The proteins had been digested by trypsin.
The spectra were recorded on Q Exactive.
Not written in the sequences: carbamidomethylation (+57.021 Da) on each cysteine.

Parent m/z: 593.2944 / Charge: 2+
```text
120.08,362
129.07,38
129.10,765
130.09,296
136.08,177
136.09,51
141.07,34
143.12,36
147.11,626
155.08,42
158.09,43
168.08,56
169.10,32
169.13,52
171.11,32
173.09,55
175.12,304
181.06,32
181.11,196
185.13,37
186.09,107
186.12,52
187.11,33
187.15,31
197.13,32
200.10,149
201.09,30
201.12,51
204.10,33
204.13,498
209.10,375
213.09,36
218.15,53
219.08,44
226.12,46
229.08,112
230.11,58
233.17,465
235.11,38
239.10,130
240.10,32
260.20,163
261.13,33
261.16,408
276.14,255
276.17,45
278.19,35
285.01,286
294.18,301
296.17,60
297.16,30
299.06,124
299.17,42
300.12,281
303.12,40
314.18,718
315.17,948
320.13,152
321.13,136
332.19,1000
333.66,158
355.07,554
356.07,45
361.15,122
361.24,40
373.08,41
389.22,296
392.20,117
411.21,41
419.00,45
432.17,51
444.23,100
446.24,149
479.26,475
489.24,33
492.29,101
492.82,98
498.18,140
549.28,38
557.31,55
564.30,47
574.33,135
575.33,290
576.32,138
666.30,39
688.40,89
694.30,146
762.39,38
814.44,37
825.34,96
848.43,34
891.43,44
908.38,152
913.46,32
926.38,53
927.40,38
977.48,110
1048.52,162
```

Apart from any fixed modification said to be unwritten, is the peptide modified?
Nope.

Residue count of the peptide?
It contains 10 residues.

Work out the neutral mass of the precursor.
Evaluating 2 × (m/z − 1.00728) gives 1184.574 Da.

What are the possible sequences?
HAECPVMTIK
Probability correct: 0.99

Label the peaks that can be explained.
| m/z | ion |
|---|---|
| 147.11 | y1 |
| 260.20 | y2 |
| 361.24 | y3 |
| 492.29 | y4 |
| 688.40 | y6 |
| 848.43 | y7 |
| 977.48 | y8 |
| 489.24 | y8 2+ |
| 1048.52 | y9 |
| 209.10 | b2 |
| 498.18 | b4 |
| 694.30 | b6 |
| 825.34 | b7 |
| 926.38 | b8 |
| 129.10 | y1-H2O |
| 130.09 | y1-NH3 |
| 574.33 | y5-NH3 |
| 320.13 | b3-H2O |
| 908.38 | b8-H2O |
| 181.11 | a2 |
| 666.30 | a6 |

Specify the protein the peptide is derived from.
Universal stress protein A-like protein (At3g01520, Q8LGG8), residues 153 to 162; the same sequence is also encoded elsewhere (other genes: 2).

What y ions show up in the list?
y1, y2, y3, y4, y6, y7, y8 and y9.

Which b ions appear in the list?
b2, b4, b6, b7 and b8.